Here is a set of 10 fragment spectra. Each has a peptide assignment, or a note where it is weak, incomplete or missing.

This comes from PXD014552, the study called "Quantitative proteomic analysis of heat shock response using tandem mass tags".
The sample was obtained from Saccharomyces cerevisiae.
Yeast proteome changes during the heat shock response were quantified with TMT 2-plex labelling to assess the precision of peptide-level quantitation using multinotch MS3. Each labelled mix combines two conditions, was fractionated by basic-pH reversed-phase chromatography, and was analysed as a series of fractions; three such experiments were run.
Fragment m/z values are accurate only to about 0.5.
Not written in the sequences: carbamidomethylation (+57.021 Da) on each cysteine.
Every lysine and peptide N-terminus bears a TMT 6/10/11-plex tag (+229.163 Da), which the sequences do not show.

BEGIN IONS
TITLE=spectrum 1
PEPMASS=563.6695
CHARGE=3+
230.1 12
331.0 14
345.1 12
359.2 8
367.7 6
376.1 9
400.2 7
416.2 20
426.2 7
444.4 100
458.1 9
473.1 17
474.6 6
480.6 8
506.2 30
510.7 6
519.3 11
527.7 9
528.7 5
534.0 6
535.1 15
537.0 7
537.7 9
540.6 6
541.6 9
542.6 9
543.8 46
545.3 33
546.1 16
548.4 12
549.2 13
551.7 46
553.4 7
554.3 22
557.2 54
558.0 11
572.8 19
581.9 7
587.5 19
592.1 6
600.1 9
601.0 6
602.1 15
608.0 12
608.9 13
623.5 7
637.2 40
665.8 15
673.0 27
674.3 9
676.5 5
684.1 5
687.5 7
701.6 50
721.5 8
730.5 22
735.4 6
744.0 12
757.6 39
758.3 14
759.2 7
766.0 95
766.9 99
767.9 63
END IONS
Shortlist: no peptide assigned

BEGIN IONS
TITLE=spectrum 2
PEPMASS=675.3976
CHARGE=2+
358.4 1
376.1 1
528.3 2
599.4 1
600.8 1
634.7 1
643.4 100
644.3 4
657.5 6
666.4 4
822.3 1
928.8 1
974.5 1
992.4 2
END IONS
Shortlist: unknown

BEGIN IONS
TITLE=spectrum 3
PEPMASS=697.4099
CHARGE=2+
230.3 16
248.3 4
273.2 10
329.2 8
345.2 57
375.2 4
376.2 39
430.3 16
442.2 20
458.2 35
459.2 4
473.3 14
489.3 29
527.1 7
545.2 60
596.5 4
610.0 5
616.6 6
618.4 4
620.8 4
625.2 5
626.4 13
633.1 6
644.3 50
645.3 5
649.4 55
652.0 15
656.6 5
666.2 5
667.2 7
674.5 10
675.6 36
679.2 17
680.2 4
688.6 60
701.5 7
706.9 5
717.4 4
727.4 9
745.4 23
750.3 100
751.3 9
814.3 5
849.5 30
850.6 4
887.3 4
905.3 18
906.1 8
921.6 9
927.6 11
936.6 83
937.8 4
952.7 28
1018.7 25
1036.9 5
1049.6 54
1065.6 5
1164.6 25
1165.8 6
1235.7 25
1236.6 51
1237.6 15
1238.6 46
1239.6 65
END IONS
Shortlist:
  DLSVTCIK, confident
Precursor mass error: +0.0 ppm
Assignments: y1 at 376.2 | y2 at 489.3 | y3 at 649.4 | y4 at 750.3 | y5 at 849.5 | y6 at 936.6 | y7 at 1049.6 | b1 at 345.2 | b2 at 458.2 | b3 at 545.2 | b4 at 644.3 | b5 at 745.4 | b6 at 905.3 | b4-H2O at 626.4 | b5-H2O at 727.4 | a2 at 430.3 | a5 at 717.4 | precursor-H2O^2+ at 688.6 | b2 iso1 at 459.2 | b4 iso1 at 645.3 | y4 iso1 at 751.3 | y5 iso1 at 850.6 | b6 iso1 at 906.1 | y6 iso1 at 937.8

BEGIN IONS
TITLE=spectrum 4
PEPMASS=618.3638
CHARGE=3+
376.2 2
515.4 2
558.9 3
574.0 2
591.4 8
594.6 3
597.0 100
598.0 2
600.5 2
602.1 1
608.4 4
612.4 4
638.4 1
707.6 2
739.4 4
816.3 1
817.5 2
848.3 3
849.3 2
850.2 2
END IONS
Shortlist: unidentified

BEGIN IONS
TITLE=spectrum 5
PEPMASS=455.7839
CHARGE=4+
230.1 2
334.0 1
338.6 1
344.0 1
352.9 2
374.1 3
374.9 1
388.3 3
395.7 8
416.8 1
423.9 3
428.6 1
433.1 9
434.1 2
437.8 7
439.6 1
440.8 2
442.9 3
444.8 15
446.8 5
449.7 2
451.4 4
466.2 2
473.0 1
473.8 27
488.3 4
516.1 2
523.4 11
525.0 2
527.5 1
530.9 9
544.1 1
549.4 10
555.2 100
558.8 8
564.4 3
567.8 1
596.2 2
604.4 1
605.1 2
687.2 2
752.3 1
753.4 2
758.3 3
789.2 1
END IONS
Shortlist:
  RGTCAVGVKGK, confident
Precursor mass error: -0.3 ppm
Assignments: y2 at 433.1 | y3^2+ at 395.7 | y5^2+ at 473.8 | y6^2+ at 523.4 | y7^2+ at 558.8 | b5^2+ at 388.3 | b6^2+ at 437.8 | precursor-H2O^4+ at 451.4 | y2 iso1 at 434.1

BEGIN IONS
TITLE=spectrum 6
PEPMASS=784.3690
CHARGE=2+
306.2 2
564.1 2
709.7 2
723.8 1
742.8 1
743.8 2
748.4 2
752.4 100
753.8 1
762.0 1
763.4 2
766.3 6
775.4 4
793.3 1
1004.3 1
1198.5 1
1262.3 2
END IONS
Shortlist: none found

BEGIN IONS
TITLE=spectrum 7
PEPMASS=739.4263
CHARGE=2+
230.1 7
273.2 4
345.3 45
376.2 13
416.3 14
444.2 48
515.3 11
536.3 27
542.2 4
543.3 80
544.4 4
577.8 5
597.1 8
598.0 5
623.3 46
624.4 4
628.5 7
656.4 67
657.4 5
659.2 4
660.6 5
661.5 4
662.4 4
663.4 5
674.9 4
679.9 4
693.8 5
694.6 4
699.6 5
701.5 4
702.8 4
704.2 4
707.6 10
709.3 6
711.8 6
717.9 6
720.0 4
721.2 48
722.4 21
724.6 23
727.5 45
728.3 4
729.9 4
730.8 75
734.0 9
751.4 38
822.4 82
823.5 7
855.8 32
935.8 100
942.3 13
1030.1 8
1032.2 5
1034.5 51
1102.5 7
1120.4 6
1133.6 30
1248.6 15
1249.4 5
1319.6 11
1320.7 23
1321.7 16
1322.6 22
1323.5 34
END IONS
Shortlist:
  DVVLAQSCK, confident
Precursor mass error: +0.3 ppm
Assignments: y1 at 376.2 | y2 at 536.3 | y3 at 623.3 | y4 at 751.4 | y5 at 822.4 | y7 at 1034.5 | y8 at 1133.6 | b1 at 345.3 | b2 at 444.2 | b3 at 543.3 | b4 at 656.4 | b5 at 727.5 | b7 at 942.3 | b8 at 1102.5 | a2 at 416.3 | a3 at 515.3 | a4 at 628.5 | precursor-H2O^2+ at 730.8 | b3 iso1 at 544.4 | y3 iso1 at 624.4 | b4 iso1 at 657.4 | b5 iso1 at 728.3 | y5 iso1 at 823.5

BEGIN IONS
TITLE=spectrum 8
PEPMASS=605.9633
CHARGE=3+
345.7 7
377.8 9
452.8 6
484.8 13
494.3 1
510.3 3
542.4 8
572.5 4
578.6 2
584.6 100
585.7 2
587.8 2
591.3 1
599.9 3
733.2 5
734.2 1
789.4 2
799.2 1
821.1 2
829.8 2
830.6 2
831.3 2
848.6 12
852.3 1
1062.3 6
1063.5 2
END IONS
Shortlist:
  AESTDDVDYIM(+15.99)RR, confident
Precursor mass error: +0.5 ppm
Assignments: y5^2+ at 377.8 | y7^2+ at 484.8 | y8^2+ at 542.4 | b5 at 733.2 | b6 at 848.6 | b8 at 1062.3 | b5 iso1 at 734.2 | b8 iso1 at 1063.5

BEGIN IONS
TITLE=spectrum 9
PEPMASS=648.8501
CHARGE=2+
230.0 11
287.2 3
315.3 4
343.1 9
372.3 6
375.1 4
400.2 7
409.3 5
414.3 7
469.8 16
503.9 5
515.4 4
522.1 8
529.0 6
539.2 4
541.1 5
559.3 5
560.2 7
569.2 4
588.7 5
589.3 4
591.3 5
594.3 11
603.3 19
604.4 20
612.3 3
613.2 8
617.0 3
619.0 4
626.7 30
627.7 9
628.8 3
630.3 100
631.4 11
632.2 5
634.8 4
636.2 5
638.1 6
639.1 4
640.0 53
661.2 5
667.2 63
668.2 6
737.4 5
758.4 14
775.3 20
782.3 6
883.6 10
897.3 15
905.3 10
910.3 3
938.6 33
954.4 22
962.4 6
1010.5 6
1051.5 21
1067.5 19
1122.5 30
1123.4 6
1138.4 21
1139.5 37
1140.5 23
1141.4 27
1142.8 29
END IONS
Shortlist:
  GICTNYIAR, confident
Precursor mass error: -0.2 ppm
Assignments: y5 at 636.2 | y6 at 737.4 | y7 at 897.3 | y8 at 1010.5 | b1 at 287.2 | b2 at 400.2 | b3 at 560.2 | b4 at 661.2 | b5 at 775.3 | b7 at 1051.5 | b8 at 1122.5 | a2 at 372.3 | precursor-H2O^2+ at 640.0 | b8 iso1 at 1123.4

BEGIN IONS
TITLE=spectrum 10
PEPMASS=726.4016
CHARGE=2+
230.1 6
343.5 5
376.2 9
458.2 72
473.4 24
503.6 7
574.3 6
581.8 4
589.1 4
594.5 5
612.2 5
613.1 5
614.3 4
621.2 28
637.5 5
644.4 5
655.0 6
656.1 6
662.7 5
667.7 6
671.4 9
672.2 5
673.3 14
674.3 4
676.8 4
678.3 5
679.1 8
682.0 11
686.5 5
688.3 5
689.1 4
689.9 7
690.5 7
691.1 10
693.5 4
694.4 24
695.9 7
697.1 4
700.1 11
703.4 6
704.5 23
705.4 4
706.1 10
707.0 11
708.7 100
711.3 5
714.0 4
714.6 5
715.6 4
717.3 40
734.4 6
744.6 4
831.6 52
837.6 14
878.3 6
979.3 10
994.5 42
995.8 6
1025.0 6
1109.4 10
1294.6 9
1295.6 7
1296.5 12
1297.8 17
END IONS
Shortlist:
  LDYPCTPK, confident
Precursor mass error: -0.6 ppm
Assignments: y1 at 376.2 | y2 at 473.4 | y3 at 574.3 | y4 at 734.4 | y5 at 831.6 | y6 at 994.5 | y7 at 1109.4 | b2 at 458.2 | b3 at 621.2 | b5 at 878.3 | b6 at 979.3 | precursor-H2O^2+ at 717.3